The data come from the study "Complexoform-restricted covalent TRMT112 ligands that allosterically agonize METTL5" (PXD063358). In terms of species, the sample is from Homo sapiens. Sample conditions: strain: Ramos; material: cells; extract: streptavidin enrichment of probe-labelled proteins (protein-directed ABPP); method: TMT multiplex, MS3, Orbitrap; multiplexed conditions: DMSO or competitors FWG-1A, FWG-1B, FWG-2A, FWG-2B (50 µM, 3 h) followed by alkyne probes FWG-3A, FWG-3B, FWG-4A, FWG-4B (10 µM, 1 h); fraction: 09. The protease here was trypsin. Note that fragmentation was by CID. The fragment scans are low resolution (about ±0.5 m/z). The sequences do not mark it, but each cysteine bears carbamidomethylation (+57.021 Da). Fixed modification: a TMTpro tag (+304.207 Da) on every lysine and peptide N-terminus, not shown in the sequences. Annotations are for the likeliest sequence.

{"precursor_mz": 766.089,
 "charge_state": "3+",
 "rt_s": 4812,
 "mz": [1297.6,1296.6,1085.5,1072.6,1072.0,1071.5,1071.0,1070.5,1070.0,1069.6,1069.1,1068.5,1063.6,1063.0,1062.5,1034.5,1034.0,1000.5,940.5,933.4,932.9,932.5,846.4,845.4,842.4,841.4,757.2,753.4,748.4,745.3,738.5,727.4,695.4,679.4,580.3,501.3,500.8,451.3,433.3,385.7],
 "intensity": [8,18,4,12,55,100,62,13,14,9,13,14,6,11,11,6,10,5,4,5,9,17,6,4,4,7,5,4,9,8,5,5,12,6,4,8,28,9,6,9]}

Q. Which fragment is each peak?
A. y1 = 451.3 | y3²⁺ = 385.7 | y5 = 1000.5 | y5²⁺ = 500.8 | y8²⁺ = 679.4 | y12²⁺ = 932.5 | b2 = 580.3 | b3 = 727.4 | b4 = 841.4 | b5 = 940.5 | b6 = 1068.5 | b8 = 1296.6 | b11²⁺ = 845.4 | y3-NH3 = 753.4 | b4+i = 842.4 | b8+i = 1297.6

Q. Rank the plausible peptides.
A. QFFNVQLDTEYRK (firm)

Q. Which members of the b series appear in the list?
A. b2, b3, b4, b5, b6, b8 and b11.